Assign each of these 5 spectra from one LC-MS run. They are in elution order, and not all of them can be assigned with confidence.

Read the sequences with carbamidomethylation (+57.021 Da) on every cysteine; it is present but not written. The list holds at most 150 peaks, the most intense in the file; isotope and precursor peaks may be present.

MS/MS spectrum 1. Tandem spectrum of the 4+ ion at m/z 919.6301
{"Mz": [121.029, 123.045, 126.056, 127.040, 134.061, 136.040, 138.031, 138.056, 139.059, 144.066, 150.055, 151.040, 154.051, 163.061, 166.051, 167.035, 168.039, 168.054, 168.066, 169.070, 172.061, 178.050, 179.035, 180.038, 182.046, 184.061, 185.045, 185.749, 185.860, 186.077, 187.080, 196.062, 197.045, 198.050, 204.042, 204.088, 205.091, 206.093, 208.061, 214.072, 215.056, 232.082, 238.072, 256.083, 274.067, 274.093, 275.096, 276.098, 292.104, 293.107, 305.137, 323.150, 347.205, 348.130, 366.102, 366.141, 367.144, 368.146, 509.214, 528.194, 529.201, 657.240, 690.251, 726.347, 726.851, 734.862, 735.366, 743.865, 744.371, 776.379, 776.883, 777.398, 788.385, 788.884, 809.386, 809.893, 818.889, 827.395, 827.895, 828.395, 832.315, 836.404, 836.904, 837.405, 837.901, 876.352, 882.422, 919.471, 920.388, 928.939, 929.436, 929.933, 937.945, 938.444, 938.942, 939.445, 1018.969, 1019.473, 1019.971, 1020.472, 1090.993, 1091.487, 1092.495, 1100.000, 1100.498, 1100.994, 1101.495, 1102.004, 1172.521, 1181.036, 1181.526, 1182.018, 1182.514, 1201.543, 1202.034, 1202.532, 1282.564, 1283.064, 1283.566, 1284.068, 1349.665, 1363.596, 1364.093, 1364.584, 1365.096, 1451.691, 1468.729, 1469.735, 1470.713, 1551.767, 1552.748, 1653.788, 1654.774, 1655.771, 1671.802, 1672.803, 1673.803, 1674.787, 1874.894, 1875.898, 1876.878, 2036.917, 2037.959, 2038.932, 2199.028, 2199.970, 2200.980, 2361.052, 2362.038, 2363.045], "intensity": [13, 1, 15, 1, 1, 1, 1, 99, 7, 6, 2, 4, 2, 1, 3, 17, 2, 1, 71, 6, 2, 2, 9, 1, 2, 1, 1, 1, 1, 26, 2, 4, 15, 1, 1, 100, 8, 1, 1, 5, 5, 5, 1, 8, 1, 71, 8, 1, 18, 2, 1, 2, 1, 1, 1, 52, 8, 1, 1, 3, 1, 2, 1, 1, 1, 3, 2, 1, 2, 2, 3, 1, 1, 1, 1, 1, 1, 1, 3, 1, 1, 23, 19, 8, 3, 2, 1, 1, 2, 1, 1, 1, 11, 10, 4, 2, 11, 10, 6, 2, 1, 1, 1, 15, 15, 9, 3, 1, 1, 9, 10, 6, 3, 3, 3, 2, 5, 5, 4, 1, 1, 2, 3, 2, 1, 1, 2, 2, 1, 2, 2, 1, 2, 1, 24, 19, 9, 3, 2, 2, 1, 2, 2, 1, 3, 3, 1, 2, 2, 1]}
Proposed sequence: none found

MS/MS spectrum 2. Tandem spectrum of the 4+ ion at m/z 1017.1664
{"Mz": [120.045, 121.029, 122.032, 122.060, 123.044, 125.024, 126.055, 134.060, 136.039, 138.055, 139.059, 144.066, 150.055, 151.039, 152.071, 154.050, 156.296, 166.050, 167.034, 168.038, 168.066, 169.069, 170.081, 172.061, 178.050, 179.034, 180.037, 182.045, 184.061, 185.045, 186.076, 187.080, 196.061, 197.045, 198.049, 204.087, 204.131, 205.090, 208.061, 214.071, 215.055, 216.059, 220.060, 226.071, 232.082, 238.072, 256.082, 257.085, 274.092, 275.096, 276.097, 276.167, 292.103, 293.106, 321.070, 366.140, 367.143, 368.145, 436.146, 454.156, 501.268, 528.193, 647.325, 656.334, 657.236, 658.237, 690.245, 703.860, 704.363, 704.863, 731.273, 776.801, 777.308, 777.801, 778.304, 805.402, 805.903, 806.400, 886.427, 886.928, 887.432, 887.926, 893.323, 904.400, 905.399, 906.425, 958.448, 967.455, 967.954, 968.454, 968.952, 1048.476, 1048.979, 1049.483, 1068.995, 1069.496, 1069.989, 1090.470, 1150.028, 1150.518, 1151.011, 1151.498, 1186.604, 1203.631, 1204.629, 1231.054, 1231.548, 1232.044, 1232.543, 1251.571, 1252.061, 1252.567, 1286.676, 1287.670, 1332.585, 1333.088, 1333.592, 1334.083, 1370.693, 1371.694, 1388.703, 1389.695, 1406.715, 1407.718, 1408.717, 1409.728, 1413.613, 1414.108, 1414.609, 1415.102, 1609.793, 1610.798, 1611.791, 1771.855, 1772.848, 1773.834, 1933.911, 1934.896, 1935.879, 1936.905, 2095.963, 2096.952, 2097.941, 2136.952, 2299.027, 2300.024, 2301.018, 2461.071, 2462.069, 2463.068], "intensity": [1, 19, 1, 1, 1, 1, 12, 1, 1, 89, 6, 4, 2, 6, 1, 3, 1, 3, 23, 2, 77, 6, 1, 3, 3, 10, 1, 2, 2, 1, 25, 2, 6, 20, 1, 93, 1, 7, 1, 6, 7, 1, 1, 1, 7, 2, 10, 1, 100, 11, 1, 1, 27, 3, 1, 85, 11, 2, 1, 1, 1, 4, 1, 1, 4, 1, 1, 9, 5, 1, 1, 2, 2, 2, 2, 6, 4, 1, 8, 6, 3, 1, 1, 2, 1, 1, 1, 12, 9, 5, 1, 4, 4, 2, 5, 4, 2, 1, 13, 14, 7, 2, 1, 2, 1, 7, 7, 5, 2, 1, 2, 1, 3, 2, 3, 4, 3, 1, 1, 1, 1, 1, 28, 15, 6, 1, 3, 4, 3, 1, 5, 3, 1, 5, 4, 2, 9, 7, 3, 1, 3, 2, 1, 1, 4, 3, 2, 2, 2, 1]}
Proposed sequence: KKEDALN(+2861.00)ETR via the M+1 peak
Certainty: high
Alternatives: none
Protein match: Clusterin (CLU, P10909); Residues whose order the peaks leave open: K1-D4, A5-E8, T9-R10
Matched peaks: 274.09 is NeuAc-H2O, 204.09 is HexNAc, 138.06 is HexNAc fragment, 366.14 is HexHexNAc, 168.07 is HexNAc-2H2O, 1406.72 is Y1, 292.10 is NeuAc, 186.08 is HexNAc-H2O, 1407.72 is Y1 13C, 967.46 is Y4^2, 367.14 is HexHexNAc 13C, 275.10 is NeuAc-H2O 13C, 967.95 is Y4^2 13C, 1933.91 is Y4, 703.86 is Y1^2, 886.43 is Y3^2, 205.09 is HexNAc 13C, 886.93 is Y3^2 13C, 139.06 is HexNAc fragment 13C, 169.07 is HexNAc-2H2O 13C, 1408.72 is Y1 13C2, 805.40 is Y2^2, 1771.86 is Y3, 704.36 is Y1^2 13C, 1609.79 is Y2, 968.45 is Y4^2 13C2, 144.07 is HexNAc fragment, 805.90 is Y2^2 13C, 528.19 is Hex2HexNAc, 1772.85 is Y3 13C, 657.24 is HexHexNAcNeuAc, 1048.48 is Y5^2, 1048.98 is Y5^2 13C, 1610.80 is Y2 13C, 887.43 is Y3^2 13C2, 2095.96 is Y5, 293.11 is NeuAc 13C, 1203.63 is Y0, 2096.95 is Y5 13C, 187.08 is HexNAc-H2O 13C, 368.15 is HexHexNAc 13C2, 1049.48 is Y5^2 13C2, 501.27 is b4, 968.95 is Y4^2 13C3, 704.86 is Y1^2 13C2, 1611.79 is Y2 13C2, 658.24 is HexHexNAcNeuAc 13C, 806.40 is Y2^2 13C2, 276.10 is NeuAc-H2O 13C2, 2097.94 is Y5 13C2, 1204.63 is Y0 13C, 276.17 is y2, 1409.73 is Y1 13C3, 887.93 is Y3^2 13C3

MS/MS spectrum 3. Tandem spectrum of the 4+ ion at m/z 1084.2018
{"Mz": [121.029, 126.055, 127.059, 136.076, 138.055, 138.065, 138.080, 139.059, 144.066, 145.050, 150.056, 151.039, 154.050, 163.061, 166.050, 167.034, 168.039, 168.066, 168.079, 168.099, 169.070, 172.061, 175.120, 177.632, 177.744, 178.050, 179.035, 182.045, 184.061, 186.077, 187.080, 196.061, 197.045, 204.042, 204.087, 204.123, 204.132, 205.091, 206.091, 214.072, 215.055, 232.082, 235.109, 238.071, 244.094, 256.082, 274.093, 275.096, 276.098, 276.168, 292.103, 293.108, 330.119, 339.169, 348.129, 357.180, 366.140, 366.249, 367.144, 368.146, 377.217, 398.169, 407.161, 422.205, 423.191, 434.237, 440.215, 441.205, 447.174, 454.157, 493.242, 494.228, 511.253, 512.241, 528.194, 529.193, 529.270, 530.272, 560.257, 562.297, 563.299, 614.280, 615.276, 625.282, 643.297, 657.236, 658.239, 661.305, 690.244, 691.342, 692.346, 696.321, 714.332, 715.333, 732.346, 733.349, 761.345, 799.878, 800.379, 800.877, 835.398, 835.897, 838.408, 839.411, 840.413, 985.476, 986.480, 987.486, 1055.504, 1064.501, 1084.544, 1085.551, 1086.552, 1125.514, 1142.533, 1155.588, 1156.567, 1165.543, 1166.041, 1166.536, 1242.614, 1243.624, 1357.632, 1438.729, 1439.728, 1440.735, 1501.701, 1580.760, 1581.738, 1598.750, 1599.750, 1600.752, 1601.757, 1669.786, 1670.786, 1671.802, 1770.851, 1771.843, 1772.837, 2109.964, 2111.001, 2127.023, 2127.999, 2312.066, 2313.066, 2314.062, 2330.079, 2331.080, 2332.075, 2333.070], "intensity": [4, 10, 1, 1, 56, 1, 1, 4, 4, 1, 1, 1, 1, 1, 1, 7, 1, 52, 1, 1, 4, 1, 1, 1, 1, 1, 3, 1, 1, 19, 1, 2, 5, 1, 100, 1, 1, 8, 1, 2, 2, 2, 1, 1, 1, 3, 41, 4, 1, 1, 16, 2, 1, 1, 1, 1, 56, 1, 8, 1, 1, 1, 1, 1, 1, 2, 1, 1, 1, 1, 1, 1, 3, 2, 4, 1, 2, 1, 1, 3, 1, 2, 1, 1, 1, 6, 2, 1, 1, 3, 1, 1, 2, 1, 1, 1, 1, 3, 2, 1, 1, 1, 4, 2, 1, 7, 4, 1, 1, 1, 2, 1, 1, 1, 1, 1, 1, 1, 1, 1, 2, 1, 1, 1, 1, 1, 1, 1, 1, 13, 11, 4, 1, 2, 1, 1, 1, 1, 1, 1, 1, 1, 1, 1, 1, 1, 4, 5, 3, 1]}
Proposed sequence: no reliable match

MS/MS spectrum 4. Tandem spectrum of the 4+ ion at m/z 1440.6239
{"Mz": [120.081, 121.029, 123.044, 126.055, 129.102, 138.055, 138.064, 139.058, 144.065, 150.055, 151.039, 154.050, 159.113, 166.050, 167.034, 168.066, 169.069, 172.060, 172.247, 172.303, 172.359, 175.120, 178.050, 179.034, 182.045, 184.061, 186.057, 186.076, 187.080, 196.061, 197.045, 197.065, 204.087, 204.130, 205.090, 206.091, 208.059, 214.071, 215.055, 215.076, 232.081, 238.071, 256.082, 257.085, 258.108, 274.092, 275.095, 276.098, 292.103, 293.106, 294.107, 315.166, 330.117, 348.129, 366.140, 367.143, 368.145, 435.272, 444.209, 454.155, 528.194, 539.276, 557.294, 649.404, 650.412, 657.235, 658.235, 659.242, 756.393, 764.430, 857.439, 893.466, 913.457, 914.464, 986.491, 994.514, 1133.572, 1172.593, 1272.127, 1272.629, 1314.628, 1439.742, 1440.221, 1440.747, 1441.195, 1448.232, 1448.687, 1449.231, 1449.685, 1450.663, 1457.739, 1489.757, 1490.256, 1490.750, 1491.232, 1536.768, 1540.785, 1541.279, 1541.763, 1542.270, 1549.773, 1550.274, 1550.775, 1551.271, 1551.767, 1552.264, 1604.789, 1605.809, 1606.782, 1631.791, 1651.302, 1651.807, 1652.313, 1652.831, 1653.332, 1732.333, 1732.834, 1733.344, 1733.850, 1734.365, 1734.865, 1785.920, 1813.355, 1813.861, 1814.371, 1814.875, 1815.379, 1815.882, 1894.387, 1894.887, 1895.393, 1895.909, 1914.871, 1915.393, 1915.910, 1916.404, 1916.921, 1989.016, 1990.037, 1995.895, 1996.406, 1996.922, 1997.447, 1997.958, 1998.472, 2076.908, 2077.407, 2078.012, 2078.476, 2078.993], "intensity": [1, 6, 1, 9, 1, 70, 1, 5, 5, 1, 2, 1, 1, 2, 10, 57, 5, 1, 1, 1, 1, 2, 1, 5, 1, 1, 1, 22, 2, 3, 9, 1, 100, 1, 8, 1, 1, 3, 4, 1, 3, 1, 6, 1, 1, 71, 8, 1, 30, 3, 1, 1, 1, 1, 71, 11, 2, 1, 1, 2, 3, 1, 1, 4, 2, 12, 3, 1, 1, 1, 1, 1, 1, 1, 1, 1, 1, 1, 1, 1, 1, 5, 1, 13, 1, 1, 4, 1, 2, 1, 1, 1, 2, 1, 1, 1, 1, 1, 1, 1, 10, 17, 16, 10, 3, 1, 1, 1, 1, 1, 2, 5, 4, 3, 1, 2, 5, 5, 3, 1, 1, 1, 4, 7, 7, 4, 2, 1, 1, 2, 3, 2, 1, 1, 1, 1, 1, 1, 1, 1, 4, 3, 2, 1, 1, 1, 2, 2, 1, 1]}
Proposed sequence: none found

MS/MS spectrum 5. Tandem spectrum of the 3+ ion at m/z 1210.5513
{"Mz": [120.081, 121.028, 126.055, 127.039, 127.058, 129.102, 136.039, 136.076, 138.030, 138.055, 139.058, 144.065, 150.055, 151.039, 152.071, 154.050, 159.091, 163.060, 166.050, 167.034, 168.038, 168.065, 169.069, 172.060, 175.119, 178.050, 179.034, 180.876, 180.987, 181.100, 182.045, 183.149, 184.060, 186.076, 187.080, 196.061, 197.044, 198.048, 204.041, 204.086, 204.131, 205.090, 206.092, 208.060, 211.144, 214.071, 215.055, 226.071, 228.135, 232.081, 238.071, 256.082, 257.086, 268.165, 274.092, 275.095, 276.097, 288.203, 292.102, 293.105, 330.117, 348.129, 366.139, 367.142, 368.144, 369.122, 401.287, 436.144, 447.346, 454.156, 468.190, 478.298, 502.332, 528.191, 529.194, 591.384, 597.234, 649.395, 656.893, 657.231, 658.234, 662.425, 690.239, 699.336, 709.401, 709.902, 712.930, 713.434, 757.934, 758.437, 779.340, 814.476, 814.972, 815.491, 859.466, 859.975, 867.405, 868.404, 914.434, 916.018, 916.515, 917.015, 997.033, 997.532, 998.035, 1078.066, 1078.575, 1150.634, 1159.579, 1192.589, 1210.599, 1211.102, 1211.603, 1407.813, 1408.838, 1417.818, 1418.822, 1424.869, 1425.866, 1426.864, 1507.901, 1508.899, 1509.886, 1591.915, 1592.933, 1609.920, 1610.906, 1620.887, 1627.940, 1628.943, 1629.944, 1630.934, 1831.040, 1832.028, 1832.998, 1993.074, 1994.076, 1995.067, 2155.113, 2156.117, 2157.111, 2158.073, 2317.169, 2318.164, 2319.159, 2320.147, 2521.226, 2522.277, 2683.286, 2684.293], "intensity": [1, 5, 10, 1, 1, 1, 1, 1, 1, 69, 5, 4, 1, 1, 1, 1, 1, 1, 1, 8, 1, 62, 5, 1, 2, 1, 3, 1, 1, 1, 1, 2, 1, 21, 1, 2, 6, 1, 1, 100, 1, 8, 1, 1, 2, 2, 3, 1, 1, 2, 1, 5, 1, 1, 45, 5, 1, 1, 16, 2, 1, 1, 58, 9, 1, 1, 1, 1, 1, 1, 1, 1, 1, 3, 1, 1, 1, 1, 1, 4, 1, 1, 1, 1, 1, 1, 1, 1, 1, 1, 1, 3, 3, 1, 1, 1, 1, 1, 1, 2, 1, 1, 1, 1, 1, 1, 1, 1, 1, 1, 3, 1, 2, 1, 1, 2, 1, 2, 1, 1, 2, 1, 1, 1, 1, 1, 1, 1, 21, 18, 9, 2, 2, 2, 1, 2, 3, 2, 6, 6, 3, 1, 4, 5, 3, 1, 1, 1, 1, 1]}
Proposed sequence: unknown

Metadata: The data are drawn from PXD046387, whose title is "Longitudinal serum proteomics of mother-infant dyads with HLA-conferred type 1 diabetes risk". Species sampled: Homo sapiens. Serum proteomes were profiled longitudinally in mother-infant dyads with HLA-conferred type 1 diabetes susceptibility, where infants were weaned to extensively hydrolyzed or regular infant formula. Maternal samples were taken in pregnancy, at delivery and postpartum, and infant samples from cord blood onward, to study feeding effects, dyad correlations and perinatal and age-related changes. Sample conditions: material: serum; clinical group: HLA-conferred type 1 diabetes risk; time: time of delivery. The protease here was trypsin. These are HCD spectra acquired on Q Exactive HF.